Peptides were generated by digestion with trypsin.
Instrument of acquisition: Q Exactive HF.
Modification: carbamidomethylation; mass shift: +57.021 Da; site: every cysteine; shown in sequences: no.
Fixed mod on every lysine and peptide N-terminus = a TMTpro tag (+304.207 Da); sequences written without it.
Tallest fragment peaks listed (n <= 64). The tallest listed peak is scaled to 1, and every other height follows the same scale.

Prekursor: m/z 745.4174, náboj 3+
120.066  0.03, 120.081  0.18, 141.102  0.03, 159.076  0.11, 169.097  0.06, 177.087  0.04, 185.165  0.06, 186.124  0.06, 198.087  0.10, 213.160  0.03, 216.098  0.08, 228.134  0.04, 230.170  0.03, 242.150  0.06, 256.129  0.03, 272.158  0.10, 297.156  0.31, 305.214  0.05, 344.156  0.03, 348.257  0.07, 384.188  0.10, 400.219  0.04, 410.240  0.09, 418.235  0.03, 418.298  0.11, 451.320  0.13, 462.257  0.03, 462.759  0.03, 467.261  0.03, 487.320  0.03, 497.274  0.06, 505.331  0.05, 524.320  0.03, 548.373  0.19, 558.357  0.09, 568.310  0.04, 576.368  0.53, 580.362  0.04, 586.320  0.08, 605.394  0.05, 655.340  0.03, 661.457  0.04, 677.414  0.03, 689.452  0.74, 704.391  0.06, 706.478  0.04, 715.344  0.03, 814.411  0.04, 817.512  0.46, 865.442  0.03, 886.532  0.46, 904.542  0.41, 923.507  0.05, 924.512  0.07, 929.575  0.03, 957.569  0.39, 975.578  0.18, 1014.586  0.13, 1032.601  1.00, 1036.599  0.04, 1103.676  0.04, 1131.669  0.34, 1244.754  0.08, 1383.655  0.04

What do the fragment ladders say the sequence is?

Charge 3+ and m/z 745.4174 put the neutral mass of the precursor at 2233.230 Da.

y series | from C-terminus | start H2O + H+ (19.018):
y1 120.066: +101.048 = T
y2 177.087: +57.021 = G
y 586.320: +409.233 = residues not identified by this step
Subtract the last y ion from the whole peptide (MH+): 1647.92 = residues not identified by this step

Reading from the N-terminal end, the b series starts at a proton (1.007):
b1 418.298: +417.291 = L/I with the terminal +304.21
b2 505.331: +87.033 = S
b3 576.368: +71.037 = A
b4 689.452: +113.084 = L/I
b5 817.512: +128.060 = Q
b6 904.542: +87.030 = S
b7 975.578: +71.036 = A
b8 1032.601: +57.023 = G
b9 1131.669: +99.068 = V
b10 1244.754: +113.085 = L/I

Between the cleavages of b 1244.754 and y 586.320, by the precursor mass: 404.17 = residues not identified by this step

These steps get as far as LSALQSAGVL<gap 404.17><gap 409.233>GT, leaving the gaps open. Each L may be isoleucine.

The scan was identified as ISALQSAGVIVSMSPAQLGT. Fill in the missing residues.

404.17 = VSMS (calculated 404.173)
409.233 = PAQL (calculated 409.233)
The whole peptide comes to 2233.231 Da, against 2233.230 measured.

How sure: 99%
Fragment assignments: y1 (120.07) | int. PA-CO (141.10) | y2-H2O (159.08) | int. PA (169.10) | y2 (177.09) | int. VI-CO (185.17) | int. QS-H2O (198.09) | int. VI (213.16) | int. QS (216.10) | int. AGV (228.13) | int. LQ (242.15) | int. SPA (256.13) | y3-H2O (272.16) | int. PAQ (297.16) | cleaved tag (305.21) | int. QSAG (344.16) | int. SPAQ (384.19) | y4-H2O (400.22) | int. PAQL (410.24) | b1 (418.30) | int. PAQLG (467.26) | b2-H2O (487.32) | b2 (505.33) | a3 (548.37) | b3-H2O (558.36) | y6-H2O (568.31) | b3 (576.37) | y6 (586.32) | y7-H2O (655.34) | a4 (661.46) | b4 (689.45) | b5 (817.51) | b6-H2O (886.53) | b6 (904.54) | b7-H2O (957.57) | b7 (975.58) | b8-H2O (1014.59) | b8 (1032.60) | a9 (1103.68) | b9 (1131.67) | b10 (1244.75)